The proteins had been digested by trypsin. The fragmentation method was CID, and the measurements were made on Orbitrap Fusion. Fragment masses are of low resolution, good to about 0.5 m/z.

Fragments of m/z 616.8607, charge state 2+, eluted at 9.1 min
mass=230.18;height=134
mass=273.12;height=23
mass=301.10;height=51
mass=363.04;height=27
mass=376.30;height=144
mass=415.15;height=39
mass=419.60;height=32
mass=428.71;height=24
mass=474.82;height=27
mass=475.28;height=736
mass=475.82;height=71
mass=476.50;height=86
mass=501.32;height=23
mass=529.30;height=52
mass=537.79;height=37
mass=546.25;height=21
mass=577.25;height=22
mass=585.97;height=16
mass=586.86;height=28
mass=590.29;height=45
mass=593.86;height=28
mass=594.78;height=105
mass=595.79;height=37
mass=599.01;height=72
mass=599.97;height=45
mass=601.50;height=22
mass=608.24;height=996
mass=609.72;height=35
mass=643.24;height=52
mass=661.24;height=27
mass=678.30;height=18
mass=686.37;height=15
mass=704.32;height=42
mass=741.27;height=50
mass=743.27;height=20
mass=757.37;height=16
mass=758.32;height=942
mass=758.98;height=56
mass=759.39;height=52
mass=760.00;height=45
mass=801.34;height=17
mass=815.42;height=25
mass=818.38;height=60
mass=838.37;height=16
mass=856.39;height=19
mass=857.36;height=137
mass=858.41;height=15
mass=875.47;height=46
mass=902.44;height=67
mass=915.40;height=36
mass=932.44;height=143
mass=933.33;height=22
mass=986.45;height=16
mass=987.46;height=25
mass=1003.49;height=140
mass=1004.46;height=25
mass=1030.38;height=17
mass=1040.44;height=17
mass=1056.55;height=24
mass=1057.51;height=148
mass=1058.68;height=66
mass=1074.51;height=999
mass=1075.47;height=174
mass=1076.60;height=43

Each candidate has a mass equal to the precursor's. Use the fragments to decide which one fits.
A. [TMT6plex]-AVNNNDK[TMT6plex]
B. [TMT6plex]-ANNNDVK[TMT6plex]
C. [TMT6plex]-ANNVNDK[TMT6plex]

Choose B, [TMT6plex]-ANNNDVK[TMT6plex].

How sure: confident, 99%
Marked peaks: {"a1": 273.12, "b1": 301.10, "y1": 376.30, "b2": 415.15, "y2": 475.28, "a3": 501.32, "b3": 529.30, "y3": 590.29, "precursor-H2O^2+": 608.24, "b4": 643.24, "y4-H2O": 686.37, "y4": 704.32, "b5-NH3": 741.27, "b5": 758.32, "y5": 818.38, "b6": 857.36, "b6 isotope": 858.41, "y6-NH3": 915.40, "y6": 932.44, "y6 isotope": 933.33}